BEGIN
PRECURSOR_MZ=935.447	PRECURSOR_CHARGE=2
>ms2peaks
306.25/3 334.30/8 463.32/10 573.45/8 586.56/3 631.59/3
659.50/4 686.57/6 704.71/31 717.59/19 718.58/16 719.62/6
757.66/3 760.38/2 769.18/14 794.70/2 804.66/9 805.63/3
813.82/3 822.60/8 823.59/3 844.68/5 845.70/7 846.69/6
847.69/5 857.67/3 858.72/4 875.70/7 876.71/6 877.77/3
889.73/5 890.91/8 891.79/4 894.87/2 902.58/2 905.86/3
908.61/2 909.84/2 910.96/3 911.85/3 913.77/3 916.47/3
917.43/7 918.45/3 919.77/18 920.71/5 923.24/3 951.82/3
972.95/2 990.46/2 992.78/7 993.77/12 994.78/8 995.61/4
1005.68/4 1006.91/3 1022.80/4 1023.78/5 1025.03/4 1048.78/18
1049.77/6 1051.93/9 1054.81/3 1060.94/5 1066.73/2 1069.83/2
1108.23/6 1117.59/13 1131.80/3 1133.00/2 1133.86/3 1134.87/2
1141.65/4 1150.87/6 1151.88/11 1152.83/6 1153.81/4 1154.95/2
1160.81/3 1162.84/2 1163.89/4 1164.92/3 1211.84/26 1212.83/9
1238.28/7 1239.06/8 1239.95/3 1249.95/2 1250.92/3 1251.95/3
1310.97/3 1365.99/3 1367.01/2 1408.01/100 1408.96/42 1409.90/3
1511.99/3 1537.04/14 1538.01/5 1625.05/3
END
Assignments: {"b2": 334.30, "b3": 463.32, "y5": 586.56, "a5": 631.59, "b5": 659.50, "y12++": 704.71, "y6": 717.59, "y13++": 769.18, "a6": 794.70, "y7 or b6-H2O": 804.66, "b6": 822.60, "b6 isotope": 823.59, "y8": 919.77, "y8 isotope": 920.71, "b7": 951.82, "y9": 1048.78, "y9 isotope": 1049.77, "b8": 1066.73, "y10": 1211.84, "y10 isotope": 1212.83, "y11": 1310.97, "y12": 1408.01, "y12 isotope": 1408.96, "b12": 1511.99, "y13": 1537.04, "y13 isotope": 1538.01, "b13": 1625.05}
Sequences that fit:
  FWEPVYEDSMNLIAR [firm, 99%]
Molecular formula: C86H124N20O25S | Theoretical neutral mass: 1868.8767 Da | Matched intensity: 53% | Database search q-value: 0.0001 | Stretches of unproven order: F1-W2, N11-L12, A14-R15

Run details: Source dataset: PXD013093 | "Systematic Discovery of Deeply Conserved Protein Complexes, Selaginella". The sample derives from Selaginella moellendorffii. Co-fractionation mass spectrometry of a native protein extract from the spike moss Selaginella moellendorffii to discover conserved protein complexes. One extract from green tissue was separated by size exclusion chromatography and by a triple-column ion exchange series, and each fraction was analysed by LC-MS/MS. The sample: run type: fraction series; material: green tissue; extract: native protein extract, size exclusion chromatography; fraction: SEC fraction 20. Proteolytic enzyme: trypsin. These spectra were measured on Orbitrap Fusion Lumos. The fragment scans are low resolution (about ±0.5 m/z).